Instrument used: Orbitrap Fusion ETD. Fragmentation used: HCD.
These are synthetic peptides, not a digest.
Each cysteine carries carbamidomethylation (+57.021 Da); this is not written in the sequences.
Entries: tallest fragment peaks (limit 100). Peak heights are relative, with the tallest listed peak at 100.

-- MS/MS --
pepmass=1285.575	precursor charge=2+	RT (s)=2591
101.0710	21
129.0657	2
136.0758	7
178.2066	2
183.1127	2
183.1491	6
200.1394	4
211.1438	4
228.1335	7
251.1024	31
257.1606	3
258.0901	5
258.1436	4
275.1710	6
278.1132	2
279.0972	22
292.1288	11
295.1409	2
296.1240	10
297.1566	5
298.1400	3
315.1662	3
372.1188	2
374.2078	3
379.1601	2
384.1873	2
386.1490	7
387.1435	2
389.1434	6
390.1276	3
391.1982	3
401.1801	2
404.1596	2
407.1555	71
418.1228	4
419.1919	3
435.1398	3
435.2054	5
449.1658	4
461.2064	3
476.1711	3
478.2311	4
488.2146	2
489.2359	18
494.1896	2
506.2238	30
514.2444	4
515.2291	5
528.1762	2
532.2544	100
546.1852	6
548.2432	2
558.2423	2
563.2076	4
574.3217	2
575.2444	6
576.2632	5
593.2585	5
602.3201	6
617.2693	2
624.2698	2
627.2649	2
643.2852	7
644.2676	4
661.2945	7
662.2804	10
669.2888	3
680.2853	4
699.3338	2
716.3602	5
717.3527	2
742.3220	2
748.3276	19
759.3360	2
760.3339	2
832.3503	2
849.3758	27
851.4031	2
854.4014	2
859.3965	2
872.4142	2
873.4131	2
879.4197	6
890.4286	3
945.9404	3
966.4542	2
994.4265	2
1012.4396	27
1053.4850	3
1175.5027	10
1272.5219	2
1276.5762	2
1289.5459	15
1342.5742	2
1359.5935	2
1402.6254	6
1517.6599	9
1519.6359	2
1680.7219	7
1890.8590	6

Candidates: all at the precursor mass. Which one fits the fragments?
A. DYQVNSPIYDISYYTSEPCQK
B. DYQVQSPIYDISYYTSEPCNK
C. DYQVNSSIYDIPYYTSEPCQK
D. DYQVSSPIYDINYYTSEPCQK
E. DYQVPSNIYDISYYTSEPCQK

D, DYQVSSPIYDINYYTSEPCQK. The matched b and y ions number 11 for A, 3 for B, 13 for C, 22 for D and 11 for E.

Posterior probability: 0.99
Peak assignments:
- 101.0710: immonium Q
- 136.0758: immonium Y
- 183.1491: PI-CO internal
- 200.1394: QV-CO internal
- 211.1438: PI internal
- 228.1335: QV internal
- 251.1024: a2
- 257.1606: y2-H2O
- 258.0901: PC internal
- 258.1436: y2-NH3
- 275.1710: y2
- 278.1132: NY internal
- 279.0972: b2
- 292.1288: YQ internal
- 297.1566: QVS-H2O internal
- 315.1662: QVS internal
- 374.2078: PIY internal
- 379.1601: a3
- 386.1490: PCQ internal
- 389.1434: b3-H2O
- 390.1276: b3-NH3
- 391.1982: YQV internal
- 407.1555: b3
- 435.2054: y3
- 478.2311: a4
- 488.2146: b4-H2O
- 489.2359: PIYD internal
- 506.2238: b4
- 514.2444: y4-H2O
- 515.2291: y4-NH3
- 532.2544: y4
- 575.2444: b5-H2O
- 593.2585: b5
- 602.3201: PIYDI internal
- 643.2852: y5-H2O
- 644.2676: y5-NH3
- 661.2945: y5
- 662.2804: b6-H2O
- 680.2853: b6
- 716.3602: PIYDIN internal
- 717.3527: PIYDIN internal 13C
- 748.3276: y6
- 759.3360: y12 2+
- 832.3503: y7-NH3
- 849.3758: y7
- 872.4142: b8-H2O
- 890.4286: b8
- 945.9404: y15 2+
- 994.4265: y8-H2O
- 1012.4396: y8
- 1053.4850: b9
- 1175.5027: y9
- 1272.5219: y10-NH3
- 1276.5762: precursor-H2O 2+
- 1289.5459: y10
- 1402.6254: y11
- 1517.6599: y12
- 1680.7219: y13
- 1890.8590: y15